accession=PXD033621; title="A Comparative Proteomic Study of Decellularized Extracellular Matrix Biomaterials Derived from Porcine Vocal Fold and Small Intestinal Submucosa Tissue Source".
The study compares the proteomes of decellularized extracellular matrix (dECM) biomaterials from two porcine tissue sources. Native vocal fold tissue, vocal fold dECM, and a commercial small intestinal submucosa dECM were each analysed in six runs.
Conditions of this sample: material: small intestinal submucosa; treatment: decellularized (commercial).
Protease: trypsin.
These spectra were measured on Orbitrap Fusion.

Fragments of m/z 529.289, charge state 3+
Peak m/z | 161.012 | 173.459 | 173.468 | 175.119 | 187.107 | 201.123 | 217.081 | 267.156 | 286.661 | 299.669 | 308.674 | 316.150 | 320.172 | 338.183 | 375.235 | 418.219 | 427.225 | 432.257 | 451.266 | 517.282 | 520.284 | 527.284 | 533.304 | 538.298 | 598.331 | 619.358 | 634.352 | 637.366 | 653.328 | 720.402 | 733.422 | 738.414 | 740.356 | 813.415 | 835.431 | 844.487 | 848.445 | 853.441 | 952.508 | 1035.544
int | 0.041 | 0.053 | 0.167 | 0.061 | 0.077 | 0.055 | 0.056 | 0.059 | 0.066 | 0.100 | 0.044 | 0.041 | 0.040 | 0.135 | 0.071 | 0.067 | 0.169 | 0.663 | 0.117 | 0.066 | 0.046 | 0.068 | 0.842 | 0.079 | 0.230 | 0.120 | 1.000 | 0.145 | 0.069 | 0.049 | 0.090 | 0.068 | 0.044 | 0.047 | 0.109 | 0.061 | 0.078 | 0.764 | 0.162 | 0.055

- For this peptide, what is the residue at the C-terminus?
  R, that is, arginine.

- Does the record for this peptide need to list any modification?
  None.

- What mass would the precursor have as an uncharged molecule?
  Subtract 1.00728 from the m/z and multiply the result by 3: 1584.845 Da.

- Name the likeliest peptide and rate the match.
    LSHLSVTDVTTGSLR - 99%

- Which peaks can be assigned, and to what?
  634.352 y6, 533.304 y5, 853.441 b8, 432.257 y4, 427.225 b8^2, 952.508 b9, 637.366 b6, 338.183 b3, 619.358 b6-H2O, 451.266 b4, 835.431 b8-H2O, 733.422 y7, 538.298 b5, 848.445 y8, 187.107 int(SV), 375.235 y3, 527.284 b10^2, 738.414 b7, 418.219 b8-H2O^2, 175.119 y1, 267.156 y5^2, 217.081 int(TD), 1035.544 b10-H2O, 201.123 b2, 720.402 b7-H2O, 520.284 b5-H2O, 308.674 y6-H2O^2, 316.150 int(VTD), 320.172 b3-H2O

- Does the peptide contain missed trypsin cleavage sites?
  None were missed.